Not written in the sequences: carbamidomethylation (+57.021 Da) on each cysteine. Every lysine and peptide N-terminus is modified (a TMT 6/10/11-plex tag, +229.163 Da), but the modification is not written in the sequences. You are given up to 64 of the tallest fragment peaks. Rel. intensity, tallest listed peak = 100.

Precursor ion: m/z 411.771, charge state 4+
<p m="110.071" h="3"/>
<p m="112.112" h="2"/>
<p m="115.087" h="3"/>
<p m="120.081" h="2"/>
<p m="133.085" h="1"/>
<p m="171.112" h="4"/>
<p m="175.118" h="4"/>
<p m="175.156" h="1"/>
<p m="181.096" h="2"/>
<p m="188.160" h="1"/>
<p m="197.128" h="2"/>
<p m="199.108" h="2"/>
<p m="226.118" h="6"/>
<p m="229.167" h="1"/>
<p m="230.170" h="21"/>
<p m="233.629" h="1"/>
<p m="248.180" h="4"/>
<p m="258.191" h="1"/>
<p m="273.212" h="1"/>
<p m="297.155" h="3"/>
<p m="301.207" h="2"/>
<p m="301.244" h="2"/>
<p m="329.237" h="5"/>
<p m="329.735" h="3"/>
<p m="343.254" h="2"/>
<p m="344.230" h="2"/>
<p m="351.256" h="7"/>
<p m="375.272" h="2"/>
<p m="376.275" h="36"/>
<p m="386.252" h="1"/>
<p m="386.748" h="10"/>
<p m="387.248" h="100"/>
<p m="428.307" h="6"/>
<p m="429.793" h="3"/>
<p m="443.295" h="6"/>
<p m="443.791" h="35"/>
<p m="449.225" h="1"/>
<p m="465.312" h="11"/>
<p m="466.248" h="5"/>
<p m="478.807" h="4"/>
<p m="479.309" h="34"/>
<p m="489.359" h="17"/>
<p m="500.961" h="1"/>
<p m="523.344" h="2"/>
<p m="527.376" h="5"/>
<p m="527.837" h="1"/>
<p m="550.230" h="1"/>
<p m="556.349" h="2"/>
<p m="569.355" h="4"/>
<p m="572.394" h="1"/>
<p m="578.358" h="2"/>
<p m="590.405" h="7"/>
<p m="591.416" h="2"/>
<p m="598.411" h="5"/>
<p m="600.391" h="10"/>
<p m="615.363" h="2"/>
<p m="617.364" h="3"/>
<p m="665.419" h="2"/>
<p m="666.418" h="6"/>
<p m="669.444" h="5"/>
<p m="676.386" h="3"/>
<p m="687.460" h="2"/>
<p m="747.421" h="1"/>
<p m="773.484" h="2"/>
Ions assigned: 376.275 = y(1), 489.359 = y(2), 590.405 = y(3), 687.460 = y(4), 344.230 = y(4) 2+, 301.207 = b(1), 329.735 = b(2) 2+, 773.484 = b(3), 387.248 = b(3) 2+, 443.791 = b(4) 2+, 479.309 = b(5) 2+, 527.837 = b(6) 2+, 578.358 = b(7) 2+, 572.394 = y(3)-H2O, 669.444 = y(4)-H2O, 569.355 = b(7)-H2O 2+, 273.212 = a(1), 171.112 = int PT-CO, 181.096 = int PT-H2O, 199.108 = int PT, 230.170 = tag ion
Sequences that fit:
- AKDIAPTLK	high, 99%
Modifications: only the fixed ones
Calculated monoisotopic mass: 1643.0590 Da
Cleavages seen: 8 of 8
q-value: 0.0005
Neutral mass: 1643.055 Da

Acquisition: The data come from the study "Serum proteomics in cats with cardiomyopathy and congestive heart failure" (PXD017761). Biological source: Felis catus. Sample details: material: serum. Digestion enzyme: trypsin. The peptides were measured on Q Exactive.